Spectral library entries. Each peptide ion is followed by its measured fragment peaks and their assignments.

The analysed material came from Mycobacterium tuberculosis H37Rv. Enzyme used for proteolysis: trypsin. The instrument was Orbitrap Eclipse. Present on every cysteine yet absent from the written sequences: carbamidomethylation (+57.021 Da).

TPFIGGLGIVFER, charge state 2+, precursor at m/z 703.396
947.529		100.0 (y(9))
649.378		47.2
1060.612		40.2 (y(10))
120.080		39.5 (imm. F)
346.176		36.5 (b(3))
1207.679		24.0 (y(11))
667.393		23.9
890.507		18.6 (y(8))
720.401		18.5 (y(6))
245.128		15.5 (PF internal)
171.112		15.5 (a(2))
685.403		15.3
175.118		14.6 (y(1))
550.299		13.8 (y(4))
201.123		13.2
199.107		12.7 (b(2))
217.133		12.5 (PF-CO internal)
594.324		10.8
707.407		10.2
883.392		10.2
233.164		10.2
431.264		9.9 (a(4))
665.326		9.6
1157.652		8.5
174.055		7.2
652.870		7.2 (y(12)++)
1087.478		7.1
481.242		7.0
878.406		6.4
221.128		6.3
459.260		6.3 (b(4))
181.653		6.2
185.164		5.8
858.508		5.3
322.186		5.3
833.489		5.3 (y(7))
421.252		5.1
451.231		5.0 (y(3))
500.336		4.3
358.212		4.2 (PFI internal)
536.357		4.2
518.348		4.1
1202.512		4.0
229.117		3.6
352.200		3.5
566.334		3.5
136.075		3.5
328.189		3.5
262.150		3.4
120.072		3.4
163.111		3.4
198.087		3.3
426.161		3.3
345.225		3.3
527.282		3.3
285.157		3.2 (GGLG internal)
269.124		3.2
482.317		3.1
371.186		3.1
1007.523		3.1
1159.664		3.0
200.105		3.0
1030.478		3.0
755.402		3.0
Conf.: confident, 99%

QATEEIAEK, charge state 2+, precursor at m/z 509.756
481.289		100.0
354.223		32.8
500.753		25.9 (p-H2O++)
312.179		25.2
296.180		19.1
370.220		18.3
775.413		15.0
347.193		11.0 (y(3))
704.376		10.4
589.321		9.8 (y(5))
338.219		9.7
147.113		9.1 (y(1))
819.414		8.6 (y(7))
718.364		8.5 (y(6))
460.279		8.4 (y(4))
181.660		8.2
128.070		7.5
129.102		7.1 (y(1)-H2O)
326.217		6.9
175.119		6.8
308.182		6.6
605.312		6.3
155.081		6.0
243.112		6.0
258.146		5.9 (y(2)-H2O)
541.227		5.8 (b(5)-H2O)
654.313		5.5 (b(6)-H2O)
276.156		5.4 (y(2))
284.171		4.9
157.096		4.6
491.748		4.6
700.351		4.5 (y(6)-H2O)
154.098		4.5
157.109		4.4
725.347		4.3 (b(7)-H2O)
395.157		4.2
112.076		4.2
604.304		3.9
186.111		3.7
141.102		3.7
110.060		3.6
182.093		3.5 (b(2)-H2O)
130.086		3.5 (y(1)-NH3)
375.203		3.5
210.026		3.4
723.408		3.3
284.126		3.2 (b(3)-NH3)
110.071		3.1
776.427		3.1
226.084		3.1
491.287		3.0
172.107		3.0 (a(2))
433.678		2.9
170.118		2.8
242.680		2.8
314.144		2.8
140.070		2.7
366.224		2.7
132.076		2.6
241.998		2.6
293.173		2.5
195.804		2.4
184.413		2.4
205.718		2.4
Conf.: confident, 99%

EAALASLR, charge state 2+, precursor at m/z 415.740
531.325		100.0
460.288		90.0
186.087		61.7
644.409		57.9
175.118		55.9 (y(1))
254.150		46.5
169.060		34.0
257.160		26.0
141.065		24.5
446.274		19.5 (y(4))
345.977		18.3
325.187		17.9
158.092		17.5 (y(1)-NH3)
110.071		15.0
373.258		13.0
129.102		12.9
240.134		11.6
280.166		11.0
200.139		10.7
181.661		9.6
157.133		9.5
147.112		9.2
478.279		9.0
136.075		8.9
274.186		8.7
559.357		8.7 (y(5))
375.236		8.5 (y(3))
173.092		8.0 (a(2))
187.144		7.8
299.171		7.8
120.081		7.3
185.128		7.2
130.086		6.9
228.135		6.8
456.242		6.7 (b(5))
152.034		6.5
630.394		6.4 (y(6))
187.107		6.4
143.117		6.2
513.314		6.2
173.128		6.1
356.227		5.7
288.203		5.7 (y(2))
308.172		5.6
432.256		5.5
197.129		5.4
615.334		5.4
271.175		5.3 (y(2)-NH3)
428.245		5.3
258.030		5.2
186.069		5.1
159.113		5.1
514.308		5.1
142.097		5.0
344.976		4.7
201.123		4.6
447.271		4.3
134.992		4.3
183.113		4.2
282.146		4.2
116.070		4.1
758.451		4.1
240.098		4.1
110.078		4.0
Conf.: confident, 99%

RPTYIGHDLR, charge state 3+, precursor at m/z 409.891
288.203		100.0 (y(2))
731.370		63.4
175.119		56.3 (y(1))
518.274		54.8 (b(4))
490.278		52.5 (a(4))
597.312		51.5 (y(5))
129.102		50.3
830.438		48.6
110.071		46.4 (imm. H)
331.209		42.9
136.075		37.5 (imm. Y)
430.279		32.5
616.343		30.7
403.231		29.4 (y(3))
355.210		27.7 (b(3))
270.648		23.2 (y(4)++)
688.375		22.3 (b(6))
283.140		20.3
232.140		19.9
186.123		16.3
158.092		15.9 (y(1)-NH3)
545.309		15.3
272.028		14.0
656.372		13.9
540.288		13.8 (y(4))
195.087		13.7 (GH internal)
310.114		12.9 (GHD internal)
474.251		12.7
215.114		12.0
660.383		11.8 (a(6))
603.362		11.8
169.097		11.8
720.375		11.6
600.356		10.7
382.210		10.7
254.161		10.3 (b(2))
458.310		10.0
337.198		9.9 (b(3)-H2O)
705.343		9.8
271.177		9.5 (y(2)-NH3)
229.001		9.1
187.108		8.9
201.123		8.5
302.099		8.3
230.002		8.2
196.108		7.7
365.995		7.6
710.392		7.4 (y(6))
157.108		7.3 (y(1)-H2O)
399.233		7.3
199.108		7.0 (PT internal)
446.250		7.0
266.113		6.6
271.029		6.6
387.198		6.5
181.661		6.2
401.166		6.1
127.087		6.1
120.081		6.0
252.109		6.0
290.966		6.0
327.214		5.9 (a(3))
386.207		5.8 (y(3)-NH3)
238.119		5.7
Conf.: confident, 99%